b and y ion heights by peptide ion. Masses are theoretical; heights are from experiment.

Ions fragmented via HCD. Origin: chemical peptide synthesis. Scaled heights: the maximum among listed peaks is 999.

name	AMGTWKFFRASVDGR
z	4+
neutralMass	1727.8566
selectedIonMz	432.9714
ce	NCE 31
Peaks
1) [175.1190]=170 (y(1))
2) [203.0849]=60 (b(2))
3) [232.1404]=779 (y(2))
4) [260.1064]=10 (b(3))
5) [347.1674]=70 (y(3))
6) [380.7067]=50 (y(7)^2+)
7) [394.8841]=30 (y(10)^3+)
8) [446.2358]=30 (y(4))
9) [454.2408]=230 (y(8)^2+)
10) [456.9106]=140 (y(11)^3+)
11) [490.5931]=110 (y(12)^3+)
12) [509.6003]=759 (y(13)^3+)
13) [527.7751]=999 (y(9)^2+)
14) [533.2678]=40 (y(5))
15) [553.2805]=370 (y(14)^3+)
16) [591.8226]=899 (y(10)^2+)
17) [604.3049]=70 (y(6))
18) [684.8622]=490 (y(11)^2+)
19) [735.3860]=100 (y(12)^2+)
20) [763.8968]=240 (y(13)^2+)

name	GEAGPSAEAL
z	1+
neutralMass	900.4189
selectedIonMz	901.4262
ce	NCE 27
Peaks
1) [187.0713]=10 (b(2))
2) [203.1390]=10 (y(2))
3) [258.1085]=40 (b(3))
4) [315.1299]=50 (b(4))
5) [332.1816]=20 (y(3))
6) [403.2187]=20 (y(4))
7) [412.1827]=60 (b(5))
8) [499.2147]=240 (b(6))
9) [570.2518]=659 (b(7))
10) [587.3035]=819 (y(6))
11) [644.3250]=629 (y(7))
12) [699.2944]=999 (b(8))
13) [715.3621]=519 (y(8))
14) [770.3315]=959 (b(9))
15) [844.4047]=10 (y(9))

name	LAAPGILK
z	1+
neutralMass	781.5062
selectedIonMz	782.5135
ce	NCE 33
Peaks
1) [147.1128]=50 (y(1))
2) [185.1284]=60 (b(2))
3) [256.1656]=50 (b(3))
4) [260.1969]=170 (y(2))
5) [373.2809]=30 (y(3))
6) [410.2398]=140 (b(5))
7) [430.3024]=30 (y(4))
8) [523.3239]=170 (b(6))
9) [527.3552]=999 (y(5))
10) [598.3923]=230 (y(6))
11) [636.4079]=70 (b(7))
12) [669.4294]=40 (y(7))

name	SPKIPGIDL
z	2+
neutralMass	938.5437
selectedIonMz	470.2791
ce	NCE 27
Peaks
1) [132.1019]=400 (y(1))
2) [185.0921]=70 (b(2))
3) [247.1288]=999 (y(2))
4) [290.6763]=20 (b(6)^2+)
5) [313.1870]=130 (b(3))
6) [347.2183]=30 (b(7)^2+)
7) [360.2129]=20 (y(3))
8) [404.7318]=470 (b(8)^2+)
9) [426.2711]=619 (b(4))
10) [426.7631]=120 (y(8)^2+)
11) [514.2871]=260 (y(5))
12) [523.3239]=40 (b(5))
13) [580.3453]=509 (b(6))
14) [627.3712]=20 (y(6))
15) [693.4294]=979 (b(7))
16) [755.4662]=70 (y(7))
17) [808.4564]=559 (b(8))
18) [852.5189]=20 (y(8))

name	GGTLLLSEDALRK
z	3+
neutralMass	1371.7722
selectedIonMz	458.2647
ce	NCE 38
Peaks
1) [115.0502]=90 (b(2))
2) [147.1128]=150 (y(1))
3) [208.6526]=10 (y(3)^2+)
4) [216.0979]=290 (b(3))
5) [244.1712]=190 (y(4)^2+)
6) [301.6847]=90 (y(5)^2+)
7) [303.2139]=130 (y(2))
8) [329.1819]=40 (b(4))
9) [366.2060]=50 (y(6)^2+)
10) [409.7220]=310 (y(7)^2+)
11) [416.2980]=240 (y(3))
12) [466.2640]=210 (y(8)^2+)
13) [487.3351]=589 (y(4))
14) [522.8060]=80 (y(9)^2+)
15) [579.3481]=30 (y(10)^2+)
16) [602.3621]=599 (y(5))
17) [731.4046]=280 (y(6))
18) [818.4366]=999 (y(7))
19) [931.5208]=320 (y(8))
20) [1044.6047]=50 (y(9))

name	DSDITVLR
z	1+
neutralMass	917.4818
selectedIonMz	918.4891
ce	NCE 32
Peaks
1) [175.1190]=410 (y(1))
2) [288.2030]=80 (y(2))
3) [318.0932]=140 (b(3))
4) [387.2714]=40 (y(3))
5) [431.1772]=80 (b(4))
6) [488.3191]=60 (y(4))
7) [532.2249]=180 (b(5))
8) [601.4032]=999 (y(5))
9) [631.2933]=60 (b(6))
10) [716.4301]=60 (y(6))
11) [803.4622]=719 (y(7))

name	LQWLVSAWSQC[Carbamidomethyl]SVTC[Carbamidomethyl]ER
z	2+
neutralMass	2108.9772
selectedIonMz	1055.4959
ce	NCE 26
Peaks
1) [175.1190]=80 (y(1))
2) [242.1499]=619 (b(2))
3) [304.1616]=80 (y(2))
4) [428.2292]=779 (b(3))
5) [464.1922]=170 (y(3))
6) [541.3133]=450 (b(4))
7) [565.2399]=450 (y(4))
8) [640.3817]=350 (b(5))
9) [664.3083]=80 (y(5))
10) [727.4138]=140 (b(6))
11) [751.3403]=200 (y(6))
12) [798.4509]=150 (b(7))
13) [911.3710]=310 (y(7))
14) [934.9246]=250 (y(15)^2+)
15) [984.5302]=160 (b(8))
16) [1039.4296]=320 (y(8))
17) [1071.5621]=40 (b(9))
18) [1126.4615]=999 (y(9))
19) [1312.5409]=979 (y(10))
20) [1383.5780]=360 (y(11))
21) [1470.6100]=989 (y(12))
22) [1569.6785]=310 (y(13))
23) [1682.7625]=90 (y(14))

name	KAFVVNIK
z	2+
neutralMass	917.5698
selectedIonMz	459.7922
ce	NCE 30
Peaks
1) [147.1128]=272 (y(1))
2) [200.1394]=182 (b(2))
3) [260.1969]=130 (y(2))
4) [347.2078]=52 (b(3))
5) [360.2262]=26 (y(6)^2+)
6) [374.2398]=272 (y(3))
7) [446.2762]=91 (b(4))
8) [473.3082]=337 (y(4))
9) [545.3446]=130 (b(5))
10) [572.3766]=259 (y(5))
11) [659.3875]=130 (b(6))
12) [719.4450]=921 (y(6))
13) [772.4716]=91 (b(7))
14) [790.4822]=999 (y(7))

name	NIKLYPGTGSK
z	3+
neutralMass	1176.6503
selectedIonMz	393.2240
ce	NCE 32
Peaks
1) [147.1128]=410 (y(1))
2) [196.6106]=20 (y(4)^2+)
3) [228.1343]=280 (b(2))
4) [234.1448]=260 (y(2))
5) [273.6477]=559 (y(6)^2+)
6) [291.1663]=509 (y(3))
7) [356.2292]=130 (b(3))
8) [392.2140]=420 (y(4))
9) [444.2529]=50 (b(8)^2+)
10) [449.2354]=979 (y(5))
11) [469.3133]=539 (b(4))
12) [475.7689]=40 (y(9)^2+)
13) [516.2797]=30 (b(10)^2+)
14) [532.3110]=20 (y(10)^2+)
15) [546.2882]=999 (y(6))
16) [632.3766]=210 (b(5))
17) [709.3515]=130 (y(7))
18) [786.4509]=20 (b(7))
19) [822.4356]=60 (y(8))

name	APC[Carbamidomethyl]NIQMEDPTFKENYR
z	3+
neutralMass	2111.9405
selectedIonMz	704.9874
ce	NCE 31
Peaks
1) [169.0972]=90 (b(2))
2) [175.1190]=60 (y(1))
3) [329.1278]=100 (b(3))
4) [338.1823]=20 (y(2))
5) [355.1850]=50 (y(5)^2+)
6) [428.7192]=70 (y(6)^2+)
7) [443.1707]=90 (b(4))
8) [452.2252]=80 (y(3))
9) [479.2431]=60 (y(7)^2+)
10) [527.7695]=999 (y(8)^2+)
11) [556.2548]=120 (b(5))
12) [581.2678]=220 (y(4))
13) [585.2829]=110 (y(9)^2+)
14) [649.8042]=50 (y(10)^2+)
15) [684.3134]=70 (b(6))
16) [709.3628]=210 (y(5))
17) [715.3245]=150 (y(11)^2+)
18) [779.3538]=150 (y(12)^2+)
19) [815.3539]=30 (b(7))
20) [835.8958]=100 (y(13)^2+)
21) [856.4312]=220 (y(6))
22) [892.9172]=120 (y(14)^2+)
23) [957.4789]=120 (y(7))
24) [972.9326]=160 (y(15)^2+)
25) [1021.4589]=20 (y(16)^2+)
26) [1054.5316]=330 (y(8))
27) [1059.4233]=110 (b(9))
28) [1169.5586]=80 (y(9))
29) [1298.6012]=60 (y(10))
30) [1429.6416]=50 (y(11))